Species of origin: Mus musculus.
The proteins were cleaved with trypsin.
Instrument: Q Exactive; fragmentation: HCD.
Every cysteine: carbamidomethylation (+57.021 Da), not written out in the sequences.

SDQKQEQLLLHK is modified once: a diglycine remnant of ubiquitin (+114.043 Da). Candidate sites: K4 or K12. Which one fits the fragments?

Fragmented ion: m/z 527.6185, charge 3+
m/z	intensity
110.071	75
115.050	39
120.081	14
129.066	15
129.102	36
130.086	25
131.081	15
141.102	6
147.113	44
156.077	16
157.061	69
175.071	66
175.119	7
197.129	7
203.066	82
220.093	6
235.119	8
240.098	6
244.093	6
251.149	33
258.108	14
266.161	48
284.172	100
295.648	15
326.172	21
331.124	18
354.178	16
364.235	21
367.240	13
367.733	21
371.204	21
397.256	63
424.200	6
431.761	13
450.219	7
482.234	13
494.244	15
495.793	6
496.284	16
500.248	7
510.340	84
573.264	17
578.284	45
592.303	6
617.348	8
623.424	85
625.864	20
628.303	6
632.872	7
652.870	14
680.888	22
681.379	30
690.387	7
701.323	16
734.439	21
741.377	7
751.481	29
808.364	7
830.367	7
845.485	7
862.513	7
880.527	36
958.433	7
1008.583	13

Take y2 at 284.172, y4 at 510.340 and y5 at 623.424: this evidence fits K4 and not K12. With the modification at K4, the peptide reads SDQK[GG]QEQLLLHK.

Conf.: very high, 99%
Peak annotations: y2 284.172, y5 623.424, y4 510.340, b2 203.066, immonium H 110.071, a2 175.071, y3 397.256, y2-H2O 266.161, y1 147.113, y1-H2O 129.102, y7 880.527, internal LH 251.149, y10-NH3^2 681.379, y6 751.481, y1-NH3 130.086, y10-H2O^2 680.888, internal QK[GG] 371.204, y6-NH3^2 367.733, internal LLH 364.235, y9^2 625.864, b3 331.124, b4 573.264, b5 701.323, y8-NH3^2 496.284, internal QE 258.108, internal K[GG]QE-H2O 482.234, y7-H2O^2 431.761, y8 1008.583, y9-NH3^2 617.348, y7-H2O 862.513, internal K[GG]QE 500.248, b6 830.367, y8-H2O^2 495.793, internal QK[GG]QE 628.303, internal DQ 244.093, internal QE-H2O 240.098